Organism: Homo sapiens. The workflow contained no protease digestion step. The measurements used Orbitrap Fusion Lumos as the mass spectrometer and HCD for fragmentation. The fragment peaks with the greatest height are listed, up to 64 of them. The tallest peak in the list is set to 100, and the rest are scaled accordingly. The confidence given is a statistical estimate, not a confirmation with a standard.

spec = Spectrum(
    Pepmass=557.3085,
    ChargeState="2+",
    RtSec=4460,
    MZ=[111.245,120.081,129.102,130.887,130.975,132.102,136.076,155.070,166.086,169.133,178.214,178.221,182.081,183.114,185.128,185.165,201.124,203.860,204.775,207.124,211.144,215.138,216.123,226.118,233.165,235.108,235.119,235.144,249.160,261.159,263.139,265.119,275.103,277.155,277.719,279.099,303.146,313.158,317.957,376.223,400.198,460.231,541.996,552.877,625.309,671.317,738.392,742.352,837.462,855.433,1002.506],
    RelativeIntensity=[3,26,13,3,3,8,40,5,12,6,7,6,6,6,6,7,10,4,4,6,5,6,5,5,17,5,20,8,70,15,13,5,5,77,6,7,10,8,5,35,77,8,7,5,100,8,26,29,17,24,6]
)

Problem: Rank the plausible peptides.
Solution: IYVIPQPHF
Confidence: confident, 99%

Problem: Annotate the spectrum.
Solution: 120.08 immonium F, 136.08 immonium Y, 166.09 y1, 207.12 PH-CO internal, 211.14 IP internal, 226.12 PQ internal, 235.12 PH internal, 235.14 YV-CO internal, 249.16 a2, 263.14 YV internal, 277.16 b2, 303.15 y2, 313.16 y5^2+, 376.22 b3, 400.20 y3, 460.23 PQPH internal, 625.31 y5, 738.39 y6, 837.46 y7

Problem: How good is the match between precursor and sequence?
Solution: The m/z calculates to 557.3082, so the error is +0.5 ppm.

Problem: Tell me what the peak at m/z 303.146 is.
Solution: You are looking at y2 at m/z 303.146, which corresponds to the last 2 residues (HF), charge 1+.

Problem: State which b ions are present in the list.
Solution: b2 and b3.

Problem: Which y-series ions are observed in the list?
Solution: y1, y2, y3, y5, y6 and y7.